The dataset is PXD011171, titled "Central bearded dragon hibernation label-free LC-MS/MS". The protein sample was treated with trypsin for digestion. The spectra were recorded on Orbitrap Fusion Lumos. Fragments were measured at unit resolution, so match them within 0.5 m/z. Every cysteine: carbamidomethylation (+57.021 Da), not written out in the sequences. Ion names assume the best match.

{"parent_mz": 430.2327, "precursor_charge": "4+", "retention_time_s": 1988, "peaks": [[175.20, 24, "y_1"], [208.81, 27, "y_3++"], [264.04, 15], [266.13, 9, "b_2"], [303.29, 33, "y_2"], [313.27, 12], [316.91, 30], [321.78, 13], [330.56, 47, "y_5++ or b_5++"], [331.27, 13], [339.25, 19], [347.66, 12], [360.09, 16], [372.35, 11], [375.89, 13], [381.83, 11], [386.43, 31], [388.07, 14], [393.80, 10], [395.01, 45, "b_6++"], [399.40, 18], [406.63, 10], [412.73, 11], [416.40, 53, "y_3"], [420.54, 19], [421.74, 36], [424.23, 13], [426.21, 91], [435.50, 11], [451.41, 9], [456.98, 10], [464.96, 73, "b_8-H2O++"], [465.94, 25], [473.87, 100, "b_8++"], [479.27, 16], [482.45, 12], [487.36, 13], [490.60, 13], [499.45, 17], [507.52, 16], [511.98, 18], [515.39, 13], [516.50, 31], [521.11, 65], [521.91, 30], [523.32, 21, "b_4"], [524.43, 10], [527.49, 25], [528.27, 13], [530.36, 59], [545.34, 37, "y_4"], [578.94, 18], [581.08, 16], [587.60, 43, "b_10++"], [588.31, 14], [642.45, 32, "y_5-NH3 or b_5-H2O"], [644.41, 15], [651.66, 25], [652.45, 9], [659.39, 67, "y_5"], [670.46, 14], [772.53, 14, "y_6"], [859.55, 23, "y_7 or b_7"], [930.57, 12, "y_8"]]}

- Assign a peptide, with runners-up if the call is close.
  HKQEHQASINELKR
Match probability: 0.99
Next best: none close

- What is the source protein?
  Band 4.1-like protein 1 isoform X2 (EPB41L1, A0ABM5G5Z9), residues 496 to 509.

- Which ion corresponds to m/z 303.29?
  That's y_2 at m/z 303.29, in other words the last 2 residues (KR), charge 1+.

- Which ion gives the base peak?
  That's b_8++ at m/z 473.87, in other words the first 8 residues (HKQEHQAS), charge 2+.